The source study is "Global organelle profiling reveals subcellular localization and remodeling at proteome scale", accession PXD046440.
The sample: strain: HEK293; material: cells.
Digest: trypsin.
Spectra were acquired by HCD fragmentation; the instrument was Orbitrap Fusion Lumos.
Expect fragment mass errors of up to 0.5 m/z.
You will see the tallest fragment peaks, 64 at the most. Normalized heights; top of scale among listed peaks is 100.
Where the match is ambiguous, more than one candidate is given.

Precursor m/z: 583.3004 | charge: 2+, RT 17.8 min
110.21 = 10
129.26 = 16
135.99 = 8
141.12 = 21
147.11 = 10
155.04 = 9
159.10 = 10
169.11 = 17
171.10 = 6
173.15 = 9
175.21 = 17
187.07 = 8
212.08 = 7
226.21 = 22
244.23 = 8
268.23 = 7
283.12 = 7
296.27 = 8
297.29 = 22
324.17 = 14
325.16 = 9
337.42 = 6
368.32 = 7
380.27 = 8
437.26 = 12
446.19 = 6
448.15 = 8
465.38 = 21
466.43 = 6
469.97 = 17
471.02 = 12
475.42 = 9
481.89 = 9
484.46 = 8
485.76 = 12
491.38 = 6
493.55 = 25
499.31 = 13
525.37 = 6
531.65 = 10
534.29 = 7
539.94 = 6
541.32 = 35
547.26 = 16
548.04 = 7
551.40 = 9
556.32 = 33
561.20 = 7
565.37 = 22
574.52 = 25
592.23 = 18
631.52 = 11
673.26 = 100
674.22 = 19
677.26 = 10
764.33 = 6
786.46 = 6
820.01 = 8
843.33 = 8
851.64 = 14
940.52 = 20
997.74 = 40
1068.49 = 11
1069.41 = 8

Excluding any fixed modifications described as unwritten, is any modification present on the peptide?
No, nothing to report.

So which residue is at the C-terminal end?
Arginine [R].

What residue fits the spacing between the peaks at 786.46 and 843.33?
Observed 56.87, residue mass 57.02, matched to glycine (G).

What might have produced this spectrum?
1) PAGPGLPAQSDR	confident

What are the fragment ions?
673.26  y6
997.74  y10
574.52  parent-H2O++
493.55  b6
226.21  b3
141.12  a2
940.52  y9
674.22  y6 iso1
175.21  y1
169.11  b2
499.31  y10++
1068.49  y11
475.42  b6-H2O
380.27  b5
843.33  y8
1069.41  y11 iso1
337.42  y6++
786.46  y7

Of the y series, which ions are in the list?
y1, y6, y7, y8, y9, y10 and y11.